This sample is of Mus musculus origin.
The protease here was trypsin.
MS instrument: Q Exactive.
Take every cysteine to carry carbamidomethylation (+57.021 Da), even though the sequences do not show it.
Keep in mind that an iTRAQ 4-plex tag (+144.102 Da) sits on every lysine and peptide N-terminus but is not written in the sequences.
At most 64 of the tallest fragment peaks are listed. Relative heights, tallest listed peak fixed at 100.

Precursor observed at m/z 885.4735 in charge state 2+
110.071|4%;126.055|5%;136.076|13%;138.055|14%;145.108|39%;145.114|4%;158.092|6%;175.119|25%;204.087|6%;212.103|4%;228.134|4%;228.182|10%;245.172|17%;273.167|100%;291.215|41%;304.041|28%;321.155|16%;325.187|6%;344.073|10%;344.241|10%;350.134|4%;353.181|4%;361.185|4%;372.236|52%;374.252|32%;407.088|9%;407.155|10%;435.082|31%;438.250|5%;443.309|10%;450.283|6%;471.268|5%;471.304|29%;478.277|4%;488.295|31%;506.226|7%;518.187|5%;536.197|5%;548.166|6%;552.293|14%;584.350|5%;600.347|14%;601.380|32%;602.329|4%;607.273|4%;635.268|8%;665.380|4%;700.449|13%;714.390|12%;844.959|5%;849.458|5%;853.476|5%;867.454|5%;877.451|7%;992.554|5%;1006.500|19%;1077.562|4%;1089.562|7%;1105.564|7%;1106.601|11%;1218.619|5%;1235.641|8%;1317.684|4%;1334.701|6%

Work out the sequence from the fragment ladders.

The precursor has m/z 885.4735 and charge 2+, which gives a neutral mass of 1768.932 Da.

Reading from the C-terminal end, the y series starts at water plus a proton (19.018):
y1 291.215: +272.197 = K(+144.10)
y2 438.250: +147.035 = M(+15.99)
y3 552.293: +114.043 = N
y4 665.380: +113.087 = L/I
Mass difference, last y ion to MH+: 1104.56 = unidentified residues

Start at 1.007 (a proton) and follow the b series from the N-terminus:
b1 273.167: +272.160 = Q with the terminal +144.10
b2 372.236: +99.069 = V
b3 471.304: +99.068 = V
b4 600.347: +129.043 = E
b? 714.390: +114.043 = maybe N, or G + G
b? 877.451: +163.061 = Y
b? 1006.500: +129.049 = E
b? 1105.564: +99.064 = V

What the steps support is QVVE(114.043 Da)YEVLNM(ox)K; they leave the rest open. Leu and Ile weigh the same, so both are written L.

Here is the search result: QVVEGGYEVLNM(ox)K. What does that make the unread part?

GG weighs 114.043, for the gap of 114.043.
Whole peptide: calculated 1768.927 Da, measured 1768.932.

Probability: 99%
Fragment matches:
ion	m/z
immonium Y	136.076
whole tag	145.108
internal LN	228.134
a1+	245.172
b1+	273.167
y1+	291.215
a2+	344.241
internal GYE	350.134
b2+	372.236
y2-CH4SO+	374.252
internal EGGY	407.155
y2+	438.250
a3+	443.309
b3+	471.304
y3-CH4SO+	488.295
y3+	552.293
b4+	600.347
y4-CH4SO+	601.380
y4+	665.380
y5-CH4SO+	700.449
b6+	714.390
a7+	849.458
parent-CH4SO++	853.476
b7+	877.451
y7-CH4SO+	992.554
b8+	1006.500
a9+	1077.562
b9+	1105.564
y9-CH4SO+	1106.601
y10-CH4SO+	1235.641
y11-CH4SO+	1334.701